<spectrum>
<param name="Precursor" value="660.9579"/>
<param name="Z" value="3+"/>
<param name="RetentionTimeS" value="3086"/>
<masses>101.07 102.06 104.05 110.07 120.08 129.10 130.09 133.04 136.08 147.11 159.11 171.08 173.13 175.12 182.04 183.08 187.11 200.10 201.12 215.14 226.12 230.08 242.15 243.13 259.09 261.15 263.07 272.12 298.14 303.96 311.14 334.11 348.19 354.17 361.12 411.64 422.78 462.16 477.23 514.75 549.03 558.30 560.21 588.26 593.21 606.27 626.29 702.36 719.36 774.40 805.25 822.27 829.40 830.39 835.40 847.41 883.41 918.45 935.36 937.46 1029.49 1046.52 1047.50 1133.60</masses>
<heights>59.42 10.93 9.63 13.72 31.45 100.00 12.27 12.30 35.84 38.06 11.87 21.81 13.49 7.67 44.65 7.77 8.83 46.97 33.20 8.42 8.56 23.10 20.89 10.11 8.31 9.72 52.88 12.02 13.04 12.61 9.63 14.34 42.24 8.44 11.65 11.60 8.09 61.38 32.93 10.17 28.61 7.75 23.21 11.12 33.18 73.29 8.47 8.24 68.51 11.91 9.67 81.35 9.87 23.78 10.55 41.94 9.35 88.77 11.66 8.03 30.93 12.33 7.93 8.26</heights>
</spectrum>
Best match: DM[Oxidation]AQMNDLQAQIEESNK 0.99
PTMs: oxidation on M2
Elemental formula: C78H129N23O33S2
Theoretical neutral mass: 1979.8565 Da
Precursor error: -2.3 ppm
Share of listed intensity explained: 70%
Bonds covered: 14 of 16
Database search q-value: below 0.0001
Protein: Unconventional myosin-XVIIIa (Myo18a, Q9JMH9)
Residues: 1768-1784
Residues the ladder does not order: D1-M2, N6-D7
Identified fragments: y1 at 147.11; y2 at 261.15; y3 at 348.19; y4 at 477.23; y5 at 606.27; y6 at 719.36; y7 at 847.41; y8 at 918.45; y9 at 1046.52; b2 at 263.07; b3 at 334.11; b4 at 462.16; b5 at 593.21; b7 at 822.27; b8 at 935.36; y1-H2O at 129.10; y1-NH3 at 130.09; y5-H2O at 588.26; y7-H2O at 829.40; y7-NH3 at 830.39; y9-NH3 at 1029.49; y9-H2O 2+ at 514.75; b7-NH3 at 805.25; internal-AQ at 200.10; internal-IE-CO at 215.14; internal-ND at 230.08; internal-LQ at 242.15; internal-IE at 243.13; internal-EE at 259.09; internal-MND at 361.12; Imm-Q at 101.07; Imm-E at 102.06; Imm-M at 104.05

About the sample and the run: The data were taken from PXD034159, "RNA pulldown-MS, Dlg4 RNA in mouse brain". Sample from Mus musculus. Sample conditions: material: brain lysate; extract: RNA pulldown eluate (biotin elution). Digest: trypsin. Run on Q Exactive HF.